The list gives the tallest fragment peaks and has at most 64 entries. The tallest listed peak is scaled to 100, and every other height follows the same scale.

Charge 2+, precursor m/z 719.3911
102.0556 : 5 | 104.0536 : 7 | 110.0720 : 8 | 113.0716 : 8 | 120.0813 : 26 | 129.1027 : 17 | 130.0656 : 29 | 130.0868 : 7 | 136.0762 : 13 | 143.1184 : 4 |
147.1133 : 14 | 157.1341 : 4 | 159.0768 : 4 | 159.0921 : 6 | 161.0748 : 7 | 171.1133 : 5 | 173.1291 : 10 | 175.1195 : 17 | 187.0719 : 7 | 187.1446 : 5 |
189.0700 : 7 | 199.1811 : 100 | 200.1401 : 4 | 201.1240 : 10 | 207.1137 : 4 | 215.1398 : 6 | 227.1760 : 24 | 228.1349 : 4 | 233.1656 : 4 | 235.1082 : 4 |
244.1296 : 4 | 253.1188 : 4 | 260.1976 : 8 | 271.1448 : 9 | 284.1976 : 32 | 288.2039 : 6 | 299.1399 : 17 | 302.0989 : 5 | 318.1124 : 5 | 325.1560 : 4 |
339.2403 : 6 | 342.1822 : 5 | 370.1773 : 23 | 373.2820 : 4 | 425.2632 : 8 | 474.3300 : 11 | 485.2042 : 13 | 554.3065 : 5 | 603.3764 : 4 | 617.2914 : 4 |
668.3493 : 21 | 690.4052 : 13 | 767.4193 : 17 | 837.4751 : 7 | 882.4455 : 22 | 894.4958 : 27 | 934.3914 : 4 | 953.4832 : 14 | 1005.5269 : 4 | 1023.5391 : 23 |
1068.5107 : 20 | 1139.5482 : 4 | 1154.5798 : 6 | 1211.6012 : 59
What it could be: {"LIGMEGFSETILK": "75%", "LIGMEGFSETLLK": "25%"}
Interpreted peaks under the best match:
102.0556  E immonium
104.0536  M immonium
120.0813  F immonium
129.1027  y1-H2O
130.0868  y1-NH3
143.1184  int(IG-CO)
147.1133  y1
159.0768  int(EG-CO)
161.0748  int(GM-CO)
171.1133  int(IG)
187.0719  int(EG)
187.1446  int(TI-CO)
189.0700  int(GM)
199.1811  a2
207.1137  int(FS-CO)
215.1398  int(TI)
227.1760  b2
235.1082  int(FS)
260.1976  y2
284.1976  b3
318.1124  int(GME)
373.2820  y3
474.3300  y4
603.3764  y5
690.4052  y6
837.4751  y7
894.4958  y8
1005.5269  y9-H2O
1023.5391  y9
1154.5798  y10
1211.6012  y11

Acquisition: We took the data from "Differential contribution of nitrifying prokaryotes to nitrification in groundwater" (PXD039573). Recorded for this sample: material: groundwater filter biomass (0.2 µm); setting: karstic carbonate rock aquifer groundwater; extract: phenol-chloroform protein extract, in-gel tryptic digest. The proteins underwent trypsin digestion. Fragmentation was carried out by HCD, with Q Exactive HF as the instrument.